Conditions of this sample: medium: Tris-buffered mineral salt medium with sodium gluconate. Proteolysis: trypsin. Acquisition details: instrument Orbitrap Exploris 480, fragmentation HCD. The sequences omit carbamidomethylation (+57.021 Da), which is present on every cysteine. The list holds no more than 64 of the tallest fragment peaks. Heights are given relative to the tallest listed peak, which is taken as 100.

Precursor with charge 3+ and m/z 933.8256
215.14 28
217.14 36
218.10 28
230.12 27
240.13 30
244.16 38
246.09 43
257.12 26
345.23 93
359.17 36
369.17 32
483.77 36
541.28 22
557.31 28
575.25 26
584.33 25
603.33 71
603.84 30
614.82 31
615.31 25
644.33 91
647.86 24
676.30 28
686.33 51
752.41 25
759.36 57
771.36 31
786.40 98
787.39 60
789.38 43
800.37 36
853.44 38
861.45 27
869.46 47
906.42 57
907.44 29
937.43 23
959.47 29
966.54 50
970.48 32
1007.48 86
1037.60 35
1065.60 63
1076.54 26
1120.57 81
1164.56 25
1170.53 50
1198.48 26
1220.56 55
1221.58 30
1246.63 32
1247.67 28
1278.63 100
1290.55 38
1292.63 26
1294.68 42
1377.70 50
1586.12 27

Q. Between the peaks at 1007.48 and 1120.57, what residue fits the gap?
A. The separation is 113.09, consistent with leucine or isoleucine (L/I) at residue mass 113.08.

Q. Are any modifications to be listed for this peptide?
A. No reportable modification.

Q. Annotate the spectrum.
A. TGA internal = 230.12, GAQ internal = 257.12, y3 = 345.23, b9++ = 483.77, y5 = 557.31, b12-H2O++ = 603.33, y6 = 644.33, b13++ = 647.86, b7 = 752.41, y7 = 759.36, b8 = 853.44, y8 = 906.42, b9 = 966.54, y9 = 1007.48, b10 = 1065.60, y10 = 1120.57, y12 = 1278.63, y13 = 1377.70

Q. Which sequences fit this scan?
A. AAERPNLTIVTGAQVSALTFDSPDGLR, probability 99%

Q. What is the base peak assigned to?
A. The peak at m/z 1278.63 is assigned to y12, which represents the last 12 residues (SALTFDSPDGLR), charge 1+.